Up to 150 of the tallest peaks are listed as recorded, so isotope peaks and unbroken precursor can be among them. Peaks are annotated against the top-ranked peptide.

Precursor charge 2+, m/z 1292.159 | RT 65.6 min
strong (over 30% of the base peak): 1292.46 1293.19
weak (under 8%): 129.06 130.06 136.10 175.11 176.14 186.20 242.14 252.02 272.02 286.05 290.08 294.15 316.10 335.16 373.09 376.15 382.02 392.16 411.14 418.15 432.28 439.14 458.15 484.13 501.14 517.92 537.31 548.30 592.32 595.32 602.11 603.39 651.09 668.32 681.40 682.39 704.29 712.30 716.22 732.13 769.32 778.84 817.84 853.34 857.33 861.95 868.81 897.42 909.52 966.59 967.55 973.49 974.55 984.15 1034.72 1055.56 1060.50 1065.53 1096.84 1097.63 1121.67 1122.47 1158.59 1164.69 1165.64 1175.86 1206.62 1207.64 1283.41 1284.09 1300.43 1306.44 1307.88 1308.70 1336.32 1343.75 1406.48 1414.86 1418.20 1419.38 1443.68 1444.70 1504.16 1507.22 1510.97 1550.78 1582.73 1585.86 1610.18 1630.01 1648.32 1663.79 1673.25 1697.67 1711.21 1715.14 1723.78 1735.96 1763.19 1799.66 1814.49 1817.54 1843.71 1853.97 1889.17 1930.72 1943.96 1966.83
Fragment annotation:
| m/z | ion |
|---|---|
| 175.11 | y1 |
| 290.08 | y2 |
| 418.15 | y3 |
| 973.49 | y8 |
| 1343.75 | y11 |
| 1096.84 | y18 2+ |
| 392.16 | b3 |
| 548.30 | b4 |
| 1723.78 | b14 |
| 272.02 | y2-H2O |
| 1283.41 | parent-H2O 2+ |
| 1284.09 | parent-NH3 2+ |
Interpretation: YLDRFSSELEQIELQNSIKDR [0.95]
Mods: none
Elemental formula: C112H179N31O39
Share of listed intensity explained: 10%
Bond coverage: 8 of 20
Organism: Mus musculus
Neutral mass: 2582.303 Da
Order not fixed by the main ion series: Y1-D3, F5-E10, Q11-E13, Q15-I18

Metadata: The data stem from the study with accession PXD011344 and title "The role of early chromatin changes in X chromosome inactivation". Material from Mus musculus was analysed. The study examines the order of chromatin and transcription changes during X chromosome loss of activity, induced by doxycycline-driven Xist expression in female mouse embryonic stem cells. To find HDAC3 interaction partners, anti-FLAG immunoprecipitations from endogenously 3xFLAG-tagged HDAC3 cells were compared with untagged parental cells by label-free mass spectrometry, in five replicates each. Sample conditions: strain: TX1072 female embryonic stem cell line or derived clone; material: embryonic stem cell nuclear extract; extract: anti-FLAG immunoprecipitation, on-bead digest. Cleavage enzyme: trypsin. Precursors were fragmented using HCD; instrument: Orbitrap Fusion. The fragment scans are low resolution (about ±0.5 m/z).